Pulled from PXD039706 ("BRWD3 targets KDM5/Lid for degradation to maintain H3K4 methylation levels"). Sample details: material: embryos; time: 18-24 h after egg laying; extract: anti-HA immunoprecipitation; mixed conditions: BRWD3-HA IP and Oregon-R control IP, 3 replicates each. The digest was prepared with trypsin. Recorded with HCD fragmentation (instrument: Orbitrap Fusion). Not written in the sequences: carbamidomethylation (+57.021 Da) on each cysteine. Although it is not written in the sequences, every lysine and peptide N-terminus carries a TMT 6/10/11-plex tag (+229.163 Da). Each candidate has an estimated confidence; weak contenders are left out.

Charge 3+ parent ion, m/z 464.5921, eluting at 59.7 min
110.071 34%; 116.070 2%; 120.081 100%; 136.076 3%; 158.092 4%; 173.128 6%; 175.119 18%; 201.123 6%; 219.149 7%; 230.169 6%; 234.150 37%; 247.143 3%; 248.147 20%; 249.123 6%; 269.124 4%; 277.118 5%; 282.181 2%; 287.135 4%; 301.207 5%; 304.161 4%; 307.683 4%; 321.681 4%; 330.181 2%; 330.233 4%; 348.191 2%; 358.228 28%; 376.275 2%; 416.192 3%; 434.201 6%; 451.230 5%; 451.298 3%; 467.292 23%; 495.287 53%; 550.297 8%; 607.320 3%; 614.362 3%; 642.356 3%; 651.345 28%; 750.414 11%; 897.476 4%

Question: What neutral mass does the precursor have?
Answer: Using (m/z − 1.00728) × 3, the mass is 1390.754 Da.

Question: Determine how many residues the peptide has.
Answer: Length: 10 residues.

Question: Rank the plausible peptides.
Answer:
- AGHFVTVFER 99%

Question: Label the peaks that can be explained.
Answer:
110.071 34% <immonium H>; 116.070 2% <n/a>; 120.081 100% <immonium F>; 136.076 3% <n/a>; 158.092 4% <y1-17>; 173.128 6% <VT-28 internal>; 175.119 18% <y1>; 201.123 6% <VT internal>; 219.149 7% <FV-28 internal>; 230.169 6% <intact tag>; 234.150 37% <n/a>; 247.143 3% <FV internal>; 248.147 20% <b3(2+)>; 249.123 6% <FE-28 internal>; 269.124 4% <n/a>; 277.118 5% <FE internal>; 282.181 2% <n/a>; 287.135 4% <y2-17>; 301.207 5% <b1>; 304.161 4% <y2>; 307.683 4% <n/a>; 321.681 4% <b4(2+)>; 330.181 2% <FVT-18 internal>; 330.233 4% <a2>; 348.191 2% <FVT internal>; 358.228 28% <b2>; 376.275 2% <n/a>; 416.192 3% <n/a>; 434.201 6% <y3-17>; 451.230 5% <y3>; 451.298 3% <n/a>; 467.292 23% <a3>; 495.287 53% <b3>; 550.297 8% <y4>; 607.320 3% <n/a>; 614.362 3% <a4>; 642.356 3% <b4>; 651.345 28% <y5>; 750.414 11% <y6>; 897.476 4% <y7>